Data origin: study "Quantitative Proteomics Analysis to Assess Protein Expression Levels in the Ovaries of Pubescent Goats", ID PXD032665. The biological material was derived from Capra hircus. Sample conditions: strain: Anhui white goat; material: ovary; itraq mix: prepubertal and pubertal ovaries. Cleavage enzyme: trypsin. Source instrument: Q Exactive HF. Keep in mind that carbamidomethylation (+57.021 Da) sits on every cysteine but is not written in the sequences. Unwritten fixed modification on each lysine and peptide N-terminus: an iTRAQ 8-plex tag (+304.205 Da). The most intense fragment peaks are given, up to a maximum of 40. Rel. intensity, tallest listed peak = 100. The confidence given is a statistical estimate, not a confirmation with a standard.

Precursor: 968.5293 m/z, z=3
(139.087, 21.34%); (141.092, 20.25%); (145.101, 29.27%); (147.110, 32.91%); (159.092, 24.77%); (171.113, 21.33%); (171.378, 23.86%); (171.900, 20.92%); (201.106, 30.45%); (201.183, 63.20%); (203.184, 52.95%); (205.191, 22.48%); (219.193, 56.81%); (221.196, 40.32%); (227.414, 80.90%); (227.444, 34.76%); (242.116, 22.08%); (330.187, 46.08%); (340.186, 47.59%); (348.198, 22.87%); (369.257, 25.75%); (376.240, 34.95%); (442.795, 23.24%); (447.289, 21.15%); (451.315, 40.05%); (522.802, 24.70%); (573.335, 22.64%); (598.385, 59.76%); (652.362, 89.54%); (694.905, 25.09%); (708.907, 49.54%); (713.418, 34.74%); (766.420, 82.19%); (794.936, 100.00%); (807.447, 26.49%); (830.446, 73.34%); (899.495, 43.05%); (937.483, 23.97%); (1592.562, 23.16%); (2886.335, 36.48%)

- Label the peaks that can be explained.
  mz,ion
159.09,W immonium
171.11,internal GI
369.26,b1++
442.80,b2++
451.32,y1
522.80,b3++
573.34,b4++
598.39,y2
652.36,b6++
708.91,b7++
713.42,y3
766.42,b8++
794.94,b9++
830.45,b10++
899.50,y4
937.48,b12-H2O++

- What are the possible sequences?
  {"KFCTTGIDGAMTIWDFK": 0.90}

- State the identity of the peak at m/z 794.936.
  m/z 794.936 is labelled b9++, which refers to the first 9 residues (KFCTTGIDG), charge 2+.

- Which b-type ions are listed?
  b1, b2, b3, b4, b6, b7, b8, b9 and b10.

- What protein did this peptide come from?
  Actin-related protein 2/3 complex subunit (A0A8C2Y2V7), residues 375 to 391; the same sequence is also encoded elsewhere (other genes: 3).

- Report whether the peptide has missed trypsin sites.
  1, after K1.